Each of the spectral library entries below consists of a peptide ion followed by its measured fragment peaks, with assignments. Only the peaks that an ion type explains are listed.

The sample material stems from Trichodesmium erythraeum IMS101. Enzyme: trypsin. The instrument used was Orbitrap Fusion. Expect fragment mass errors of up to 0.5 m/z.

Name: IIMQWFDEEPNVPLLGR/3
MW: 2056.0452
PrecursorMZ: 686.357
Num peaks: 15
175.09 7 y1
199.16 11 a2
215.09 5 y2-NH3
227.14 11 b2
278.16 8 y5 2+
345.20 8 y3
458.26 14 y4
538.31 6 y5-NH3
555.39 100 y5
556.33 34 y5 isotope
654.36 8 y6
768.41 13 y7
769.46 6 y7 isotope
802.37 5 b6-NH3
865.44 22 y8
Assignment confidence: 99%

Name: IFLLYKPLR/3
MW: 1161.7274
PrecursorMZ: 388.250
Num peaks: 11
175.06 68 y1
193.07 16 y3 2+
233.17 100 a2
257.10 18 y4 2+
261.14 47 b2
385.24 73 y3
513.36 34 y4
659.35 14 y5-NH3
676.33 62 y5
677.40 16 y5 isotope
789.48 62 y6
Assignment confidence: 99%

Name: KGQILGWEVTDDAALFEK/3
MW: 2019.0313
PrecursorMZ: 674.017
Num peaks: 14
159.11 27 immonium W
423.30 35 y3
427.10 28 b4
457.22 29 b8 2+
579.34 35 b6-H2O
597.36 38 b6
607.34 25 y5
678.40 33 y6
765.36 38 b7-H2O
783.38 46 b7
793.34 27 y7
912.40 100 b8
913.43 55 b8 isotope
1009.40 34 y9
Assignment confidence: 99%